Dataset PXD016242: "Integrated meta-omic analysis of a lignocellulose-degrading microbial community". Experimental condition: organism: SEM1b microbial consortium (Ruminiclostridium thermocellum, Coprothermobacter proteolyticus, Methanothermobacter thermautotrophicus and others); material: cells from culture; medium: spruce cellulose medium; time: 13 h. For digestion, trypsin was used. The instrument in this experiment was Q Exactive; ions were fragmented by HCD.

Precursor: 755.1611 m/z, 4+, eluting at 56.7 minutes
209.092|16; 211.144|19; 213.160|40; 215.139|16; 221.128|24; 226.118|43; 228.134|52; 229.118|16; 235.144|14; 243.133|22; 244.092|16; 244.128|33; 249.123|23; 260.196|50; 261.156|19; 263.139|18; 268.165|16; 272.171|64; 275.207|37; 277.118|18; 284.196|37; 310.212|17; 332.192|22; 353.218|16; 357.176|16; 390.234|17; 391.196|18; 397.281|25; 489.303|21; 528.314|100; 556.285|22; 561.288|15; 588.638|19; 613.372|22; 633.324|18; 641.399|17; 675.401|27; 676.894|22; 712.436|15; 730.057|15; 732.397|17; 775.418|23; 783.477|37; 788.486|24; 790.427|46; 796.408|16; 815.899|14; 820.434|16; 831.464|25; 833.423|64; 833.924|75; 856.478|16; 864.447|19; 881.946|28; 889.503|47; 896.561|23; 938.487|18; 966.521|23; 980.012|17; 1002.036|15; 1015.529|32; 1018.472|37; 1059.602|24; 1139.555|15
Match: DKFEIVVPSVSILAEPPVAVVDSVVDKK with a potassium ion in place of a proton (+37.956 Da); the site is not settled
Est. probability: 90%
Other candidates: none in contention
Protein: Sulfate ABC transporter, periplasmic sulfate-binding protein (Cthe_2531, A3DIF4); Location: 251-278
Explained peaks: {"b2-H2O": 226.118, "b2": 244.128, "int. PVA": 268.165, "y2": 275.207, "y3": 390.234, "b3": 391.196, "y4": 489.303, "b5": 633.324, "y6": 675.401, "y13++": 676.894, "b6": 732.397, "y7": 790.427, "b7": 831.464, "b15++": 833.423, "b15++ iso1": 833.924, "b16++": 881.946, "y8": 889.503, "b18++": 980.012, "y19++": 1002.036, "y10": 1059.602}